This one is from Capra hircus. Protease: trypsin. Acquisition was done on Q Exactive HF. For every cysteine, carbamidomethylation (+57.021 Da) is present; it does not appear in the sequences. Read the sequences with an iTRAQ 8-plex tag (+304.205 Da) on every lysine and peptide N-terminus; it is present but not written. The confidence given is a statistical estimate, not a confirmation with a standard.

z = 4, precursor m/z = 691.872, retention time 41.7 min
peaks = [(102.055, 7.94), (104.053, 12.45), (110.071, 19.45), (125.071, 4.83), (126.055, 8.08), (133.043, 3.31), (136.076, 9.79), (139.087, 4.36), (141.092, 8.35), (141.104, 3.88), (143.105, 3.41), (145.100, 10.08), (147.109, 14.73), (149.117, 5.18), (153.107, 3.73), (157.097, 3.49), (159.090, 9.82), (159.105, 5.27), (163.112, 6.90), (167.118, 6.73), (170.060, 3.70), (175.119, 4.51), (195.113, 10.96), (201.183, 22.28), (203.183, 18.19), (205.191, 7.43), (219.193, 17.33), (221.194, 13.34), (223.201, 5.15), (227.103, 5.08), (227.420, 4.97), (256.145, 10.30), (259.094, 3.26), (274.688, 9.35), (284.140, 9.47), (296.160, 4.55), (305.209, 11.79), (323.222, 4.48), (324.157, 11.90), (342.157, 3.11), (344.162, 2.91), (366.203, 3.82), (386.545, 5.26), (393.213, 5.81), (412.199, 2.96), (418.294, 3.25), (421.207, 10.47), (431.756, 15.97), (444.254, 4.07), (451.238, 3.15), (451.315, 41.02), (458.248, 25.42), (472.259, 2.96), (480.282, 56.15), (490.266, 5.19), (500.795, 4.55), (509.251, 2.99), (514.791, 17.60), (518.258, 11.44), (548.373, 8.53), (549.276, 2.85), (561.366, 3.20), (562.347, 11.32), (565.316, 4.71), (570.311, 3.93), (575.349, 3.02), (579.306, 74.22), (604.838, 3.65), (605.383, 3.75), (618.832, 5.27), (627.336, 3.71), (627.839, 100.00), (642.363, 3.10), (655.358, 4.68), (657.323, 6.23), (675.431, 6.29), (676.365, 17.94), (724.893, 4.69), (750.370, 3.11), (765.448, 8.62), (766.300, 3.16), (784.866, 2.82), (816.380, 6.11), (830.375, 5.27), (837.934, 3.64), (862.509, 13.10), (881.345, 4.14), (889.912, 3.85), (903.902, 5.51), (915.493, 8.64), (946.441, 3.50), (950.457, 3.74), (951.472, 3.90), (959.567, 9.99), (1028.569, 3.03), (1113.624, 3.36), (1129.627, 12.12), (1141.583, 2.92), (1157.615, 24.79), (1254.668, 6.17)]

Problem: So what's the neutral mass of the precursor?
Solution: 2763.459 Da, calculated as (m/z − 1.00728) × 4.

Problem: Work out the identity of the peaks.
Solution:
y(1) +K: 451.315
y(3) +WQ: 765.448
y(4) +P: 862.509
y(4)²⁺: 431.756
y(5) +P: 959.567
y(5)²⁺: 480.282
b(3) +GGR: 575.349
b(6) +PNE: 915.493
b(6)²⁺: 458.248
b(7) +I: 1028.569
b(7)²⁺: 514.791
b(8) +E: 1157.615
b(8)²⁺: 579.306
b(9) +P: 1254.668
b(9)²⁺: 627.839
b(10)²⁺ +P: 676.365
b(11)²⁺ +P: 724.893
b(13)²⁺ +PE: 837.934
y(2)-H2O: 561.366
y(2)-NH3: 562.347
b(8)-H2O²⁺: 570.311
b(9)-H2O²⁺: 618.832
a(8): 1129.627
internal-PP-CO: 167.118
internal-PP: 195.113
internal-EP: 227.103
internal-PW-CO: 256.145
internal-PW: 284.140
internal-PWQ: 412.199
internal-EPPP: 421.207
internal-PPWQ: 509.251
internal-PPPPE: 518.258
imm(E): 102.055
imm(M): 104.053
imm(W): 159.090
cleaved tag: 305.209

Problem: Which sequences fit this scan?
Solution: GGRPNEIEPPPPEMPPWQK (99%)